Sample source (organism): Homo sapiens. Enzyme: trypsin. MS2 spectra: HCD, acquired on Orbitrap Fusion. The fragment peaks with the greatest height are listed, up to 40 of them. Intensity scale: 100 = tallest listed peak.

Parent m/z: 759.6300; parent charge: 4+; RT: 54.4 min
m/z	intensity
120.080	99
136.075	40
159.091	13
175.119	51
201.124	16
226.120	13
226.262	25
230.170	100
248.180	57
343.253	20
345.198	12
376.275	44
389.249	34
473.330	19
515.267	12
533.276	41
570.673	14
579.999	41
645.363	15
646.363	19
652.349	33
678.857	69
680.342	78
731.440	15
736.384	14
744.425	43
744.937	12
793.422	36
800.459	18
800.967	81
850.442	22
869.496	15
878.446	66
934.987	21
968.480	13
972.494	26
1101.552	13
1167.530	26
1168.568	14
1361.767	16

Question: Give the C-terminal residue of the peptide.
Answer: Arginine [R].

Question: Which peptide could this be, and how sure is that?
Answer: [TMT6plex]-DTSFLGSDDIGNIDVREPELEDLTR, probability 0.99

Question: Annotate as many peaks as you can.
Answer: 120.08 is imm F | 175.12 is y1 | 230.17 is cleaved tag | 345.20 is b1 | 389.25 is y3 | 515.27 is b3-H2O | 533.28 is b3 | 652.35 is a4 | 678.86 is y11(2+) | 680.34 is b4 | 793.42 is b5 | 850.44 is b6 | 878.45 is y15(2+) | 934.99 is y16(2+) | 972.49 is y8 | 1101.55 is y9 | 1167.53 is b9

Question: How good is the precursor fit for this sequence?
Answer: Expected m/z 759.6306; deviation -0.8 ppm.

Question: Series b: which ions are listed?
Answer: b1, b3, b4, b5, b6 and b9.